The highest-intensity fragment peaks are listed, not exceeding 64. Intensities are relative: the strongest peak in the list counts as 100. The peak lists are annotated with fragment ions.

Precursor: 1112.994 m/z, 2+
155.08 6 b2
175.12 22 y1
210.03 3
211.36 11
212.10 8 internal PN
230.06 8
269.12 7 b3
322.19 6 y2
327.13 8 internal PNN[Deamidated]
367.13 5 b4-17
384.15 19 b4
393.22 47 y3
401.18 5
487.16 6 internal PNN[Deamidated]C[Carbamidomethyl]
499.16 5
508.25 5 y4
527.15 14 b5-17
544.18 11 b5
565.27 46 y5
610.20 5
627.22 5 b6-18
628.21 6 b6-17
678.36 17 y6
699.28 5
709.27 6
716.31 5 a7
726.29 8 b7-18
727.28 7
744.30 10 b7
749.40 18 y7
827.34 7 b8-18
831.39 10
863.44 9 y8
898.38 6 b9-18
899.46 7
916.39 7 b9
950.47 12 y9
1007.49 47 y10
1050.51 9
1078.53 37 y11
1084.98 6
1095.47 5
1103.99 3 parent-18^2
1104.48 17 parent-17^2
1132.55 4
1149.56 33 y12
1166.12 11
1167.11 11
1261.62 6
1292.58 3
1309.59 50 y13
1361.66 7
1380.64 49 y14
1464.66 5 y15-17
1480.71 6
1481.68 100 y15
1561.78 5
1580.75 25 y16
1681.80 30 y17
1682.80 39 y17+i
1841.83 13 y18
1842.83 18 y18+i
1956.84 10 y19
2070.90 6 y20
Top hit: GPNN[Deamidated]C[Carbamidomethyl]TVTAC[Carbamidomethyl]AAGSNAIGDAFR [0.85]; else GPN[Deamidated]NC[Carbamidomethyl]TVTAC[Carbamidomethyl]AAGSNAIGDAFR [0.10]
Localization is not certain.
PTMs: deamidation on N4, carbamidomethylation on C5 and carbamidomethylation on C10 | Molecular formula: C89H141N29O34S2 | Monoisotopic mass: 2223.9637 Da | Share of listed intensity explained: 85% | Cleavages seen: 20 of 21 | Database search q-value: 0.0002 | Species: Synechocystis sp. | Measured neutral mass: 2223.973 Da | Order not shown by the fragments: G1-P2

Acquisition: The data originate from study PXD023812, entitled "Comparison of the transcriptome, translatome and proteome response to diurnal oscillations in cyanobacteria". The sample was prepared from Synechocystis sp. PCC 6803 substr. GT-I. Sample details: strain: PCC 6803 substrain GT-I; material: cells; medium: BG-11; setting: turbidostat photobioreactor, artificial day-night light regime, 7% CO2. Enzyme used for proteolysis: trypsin. Fragmentation: HCD; instrument: Q Exactive HF.